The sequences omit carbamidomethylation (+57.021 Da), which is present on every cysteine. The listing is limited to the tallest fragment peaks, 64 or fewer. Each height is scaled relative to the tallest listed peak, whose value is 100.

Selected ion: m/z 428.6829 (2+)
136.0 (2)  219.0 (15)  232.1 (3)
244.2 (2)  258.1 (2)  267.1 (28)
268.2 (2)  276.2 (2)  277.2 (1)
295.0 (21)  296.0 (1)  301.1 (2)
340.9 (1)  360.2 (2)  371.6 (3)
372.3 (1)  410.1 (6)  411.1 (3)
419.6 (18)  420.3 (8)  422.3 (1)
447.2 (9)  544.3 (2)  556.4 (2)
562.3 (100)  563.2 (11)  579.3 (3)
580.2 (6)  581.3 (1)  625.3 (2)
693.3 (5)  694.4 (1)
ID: YMDSQGR
Estimated probability: 99%
Mass error: -3.8 ppm; Intensity explained: 77%; Neutral mass: 855.351 Da; Order taken from the database: G6-R7
Peaks accounted for:
y5 562.3
a2 267.1
b2 295.0
parent-H2O²⁺ 419.6
y5 iso1 563.2
y4 447.2
b3 410.1
y6 693.3
y2 232.1
y5-H2O 544.3
y3 360.2
y6 iso1 694.4

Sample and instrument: Organism(s): Doryteuthis pealeii. Sample details: extract: SDS-PAGE in-gel tryptic digest. Cleaved with trypsin. Instrument: LTQ Orbitrap (fragmentation by CID). Low-resolution MS/MS; allow 0.5 m/z on fragment masses.